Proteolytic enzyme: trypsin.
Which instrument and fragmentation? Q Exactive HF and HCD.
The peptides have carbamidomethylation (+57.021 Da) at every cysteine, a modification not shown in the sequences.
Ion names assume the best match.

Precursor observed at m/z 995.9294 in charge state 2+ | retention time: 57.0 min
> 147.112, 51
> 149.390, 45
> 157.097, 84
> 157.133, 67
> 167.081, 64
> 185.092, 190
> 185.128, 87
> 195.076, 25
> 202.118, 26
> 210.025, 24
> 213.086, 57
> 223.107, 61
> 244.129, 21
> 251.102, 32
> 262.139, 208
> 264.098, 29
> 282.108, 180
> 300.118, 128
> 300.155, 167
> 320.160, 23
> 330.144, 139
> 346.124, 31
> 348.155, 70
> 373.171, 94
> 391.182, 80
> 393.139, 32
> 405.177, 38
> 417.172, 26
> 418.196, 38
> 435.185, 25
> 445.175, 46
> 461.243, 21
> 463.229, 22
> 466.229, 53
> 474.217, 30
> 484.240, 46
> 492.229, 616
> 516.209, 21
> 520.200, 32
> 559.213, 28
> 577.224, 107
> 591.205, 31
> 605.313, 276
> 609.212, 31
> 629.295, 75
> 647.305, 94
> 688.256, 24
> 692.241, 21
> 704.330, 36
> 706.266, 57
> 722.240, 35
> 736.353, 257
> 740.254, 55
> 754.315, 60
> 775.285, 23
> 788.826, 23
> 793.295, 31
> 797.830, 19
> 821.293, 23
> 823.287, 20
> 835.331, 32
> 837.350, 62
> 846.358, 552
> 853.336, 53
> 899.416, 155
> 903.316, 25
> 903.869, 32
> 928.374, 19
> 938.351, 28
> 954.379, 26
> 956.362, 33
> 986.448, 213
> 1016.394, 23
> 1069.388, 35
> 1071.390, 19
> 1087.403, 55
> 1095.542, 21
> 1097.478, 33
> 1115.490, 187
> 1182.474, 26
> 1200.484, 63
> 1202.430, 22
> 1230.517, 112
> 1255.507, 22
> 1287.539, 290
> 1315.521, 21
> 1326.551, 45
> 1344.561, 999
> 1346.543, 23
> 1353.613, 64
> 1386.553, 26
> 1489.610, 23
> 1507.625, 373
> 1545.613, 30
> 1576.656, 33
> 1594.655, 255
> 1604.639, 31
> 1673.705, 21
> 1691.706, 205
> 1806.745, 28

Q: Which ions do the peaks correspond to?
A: y12 at 1344.56; y4 at 492.23; y15++ at 846.36; y13 at 1507.63; y11 at 1287.54; y5 at 605.31; y6 at 736.35; y14 at 1594.66; y8 at 986.45; y2 at 262.14; y15 at 1691.71; internal PS at 185.09; y9 at 1115.49; internal DPS-H2O at 282.11; b3 at 300.16; y7 at 899.42; internal PSY-H2O at 330.14; internal DPS at 300.12; y10 at 1230.52; internal PSYGGD at 577.22; y3-H2O at 373.17; b6 at 647.31; b2 at 185.13; internal PS-CO at 157.10; y3 at 391.18; b6-H2O at 629.30; internal PSY at 348.16; a2 at 157.13; internal PS-H2O at 167.08; y15-H2O++ at 837.35; internal SY-CO at 223.11; y13++ at 754.32; internal DP at 213.09; b5-H2O at 466.23; y1 at 147.11; b5 at 484.24; y12-H2O at 1326.55; internal PSYG at 405.18; b7 at 704.33; y14-H2O at 1576.66; y9-H2O at 1097.48; internal SY at 251.10; internal YGGD at 393.14; y16++ at 903.87; internal TED at 346.12; y4-H2O at 474.22; y16 at 1806.75; b13 at 1386.55; y14-H2O++ at 788.83; y13-H2O at 1489.61; b12 at 1255.51; y2-H2O at 244.13; y15-H2O at 1673.71; y14++ at 797.83

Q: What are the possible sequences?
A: {"LADPSYGGDESYMITEDK": 0.99}

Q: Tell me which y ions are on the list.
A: y1, y2, y3, y4, y5, y6, y7, y8, y9, y10, y11, y12, y13, y14, y15 and y16.